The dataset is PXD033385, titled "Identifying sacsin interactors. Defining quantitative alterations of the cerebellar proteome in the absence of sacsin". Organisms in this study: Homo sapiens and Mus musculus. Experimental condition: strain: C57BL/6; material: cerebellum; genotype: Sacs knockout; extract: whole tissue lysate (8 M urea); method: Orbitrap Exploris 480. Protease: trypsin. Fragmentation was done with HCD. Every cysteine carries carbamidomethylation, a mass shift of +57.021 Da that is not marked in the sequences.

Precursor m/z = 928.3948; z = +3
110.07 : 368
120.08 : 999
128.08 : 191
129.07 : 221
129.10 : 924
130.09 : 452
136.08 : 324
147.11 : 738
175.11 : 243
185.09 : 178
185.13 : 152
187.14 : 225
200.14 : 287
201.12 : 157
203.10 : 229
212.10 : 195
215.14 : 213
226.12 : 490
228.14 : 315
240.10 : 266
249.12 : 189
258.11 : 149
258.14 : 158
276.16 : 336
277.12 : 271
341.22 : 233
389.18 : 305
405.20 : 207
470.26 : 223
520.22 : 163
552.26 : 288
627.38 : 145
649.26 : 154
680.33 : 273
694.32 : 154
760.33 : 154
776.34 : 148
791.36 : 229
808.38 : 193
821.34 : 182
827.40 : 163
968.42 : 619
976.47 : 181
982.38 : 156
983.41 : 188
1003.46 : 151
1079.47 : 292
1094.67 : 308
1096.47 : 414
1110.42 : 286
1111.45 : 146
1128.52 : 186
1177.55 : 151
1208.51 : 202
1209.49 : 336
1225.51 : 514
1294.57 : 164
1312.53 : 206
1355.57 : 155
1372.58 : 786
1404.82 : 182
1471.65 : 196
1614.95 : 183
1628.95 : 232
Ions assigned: 147.11 [y1]; 276.16 [y2]; 405.20 [y3]; 552.26 [y4]; 680.33 [y5]; 808.38 [y6]; 968.42 [y7]; 1096.47 [y8]; 1225.51 [y9]; 1372.58 [y10]; 1471.65 [y11]; 203.10 [b2]; 1312.53 [b11]; 129.10 [y1-18]; 130.09 [y1-17]; 258.14 [y2-18]; 791.36 [y6-17]; 1208.51 [y9-17]; 1355.57 [y10-17]; 185.09 [b2-18]; 175.11 [a2]; 200.14 [int. QV-28]; 226.12 [int. PQ]; 228.14 [int. QV]; 240.10 [int. EQ-18]; 249.12 [int. FE-28]; 258.11 [int. EQ]; 277.12 [int. FE]; 389.18 [int. PQY]; 120.08 [immonium F]; 136.08 [immonium Y]
First choice: TTPQYM(+15.99)EGMEQVFEQCQQFEEK
Estimated probability: 60%
Lower-ranked matches: TTPQYMEGM(+15.99)EQVFEQCQQFEEK 40%
Measured neutral mass: 2782.163 Da